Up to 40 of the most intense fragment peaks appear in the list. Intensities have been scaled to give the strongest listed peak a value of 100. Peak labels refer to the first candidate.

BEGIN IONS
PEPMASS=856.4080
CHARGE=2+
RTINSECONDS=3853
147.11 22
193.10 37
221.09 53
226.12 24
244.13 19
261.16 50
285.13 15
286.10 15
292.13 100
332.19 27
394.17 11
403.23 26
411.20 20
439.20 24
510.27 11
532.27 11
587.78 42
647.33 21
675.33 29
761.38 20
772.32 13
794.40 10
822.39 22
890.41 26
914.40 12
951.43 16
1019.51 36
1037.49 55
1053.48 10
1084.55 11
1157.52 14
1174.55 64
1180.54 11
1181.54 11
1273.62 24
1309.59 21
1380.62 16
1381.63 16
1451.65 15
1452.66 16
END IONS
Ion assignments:
- y1, 147.11
- a2, 193.10
- b2, 221.09
- y2-NH3, 244.13
- y2, 261.16
- internal HF, 285.13
- b3, 292.13
- y3, 332.19
- y4, 403.23
- a4, 411.20
- b4, 439.20
- y5, 532.27
- y10++, 587.78
- a6, 647.33
- b6, 675.33
- y7, 761.38
- a7, 794.40
- b7, 822.39
- y8, 890.41
- b8, 951.43
- y9, 1037.49
- y10-NH3, 1157.52
- y10, 1174.55
- b10, 1180.54
- b10 isotope, 1181.54
- y11, 1273.62
- b11, 1309.59
- b12, 1380.62
- b12 isotope, 1381.63
- b13, 1451.65
- b13 isotope, 1452.66
Candidate: GYAFVHFETQEAANK, probability 99%
Modified residues: none | Calculated monoisotopic mass: 1710.8002 Da | Explained intensity: 86% | Observed mass: 1710.801 Da

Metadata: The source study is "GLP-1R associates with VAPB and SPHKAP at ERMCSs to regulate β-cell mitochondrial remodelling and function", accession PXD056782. The specimen is from Rattus norvegicus. The sample: material: beta cell line (insulinoma cells); extract: anti-FLAG co-immunoprecipitate, on-bead tryptic digest. Digestion was done with trypsin. The spectra come from Q Exactive, and fragmentation was by HCD.